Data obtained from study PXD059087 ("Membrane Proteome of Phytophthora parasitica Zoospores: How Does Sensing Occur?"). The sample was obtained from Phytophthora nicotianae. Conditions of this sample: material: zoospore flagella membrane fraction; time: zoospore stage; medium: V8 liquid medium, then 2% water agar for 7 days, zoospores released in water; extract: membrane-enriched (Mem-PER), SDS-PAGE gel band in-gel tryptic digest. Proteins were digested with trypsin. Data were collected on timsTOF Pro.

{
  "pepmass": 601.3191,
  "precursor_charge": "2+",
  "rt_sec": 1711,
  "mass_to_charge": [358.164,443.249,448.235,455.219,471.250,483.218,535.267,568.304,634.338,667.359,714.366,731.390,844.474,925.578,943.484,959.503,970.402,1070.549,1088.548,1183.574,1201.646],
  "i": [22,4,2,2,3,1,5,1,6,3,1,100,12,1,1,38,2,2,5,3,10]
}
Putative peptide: LEDLPVSLC[Carbamidomethyl]R (0.99)
Modifications: carbamidomethylation on C9 | Formula: C51H88N14O17S | Precursor mass error: +5.3 ppm | Cleavages seen: 7 of 9 | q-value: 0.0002
Labelled peaks:
m/z 448.24: y3 +LC[Carbamidomethyl]R
m/z 535.27: y4 +S
m/z 634.34: y5 +V
m/z 731.39: y6 +P
m/z 844.47: y7 +L
m/z 959.50: y8 +D
m/z 1088.55: y9 +E
m/z 358.16: b3 +LED
m/z 471.25: b4 +L
m/z 568.30: b5 +P
m/z 667.36: b6 +V
m/z 714.37: y6-NH3
m/z 1070.55: y9-H2O
m/z 443.25: a4
m/z 455.22: internal EDLP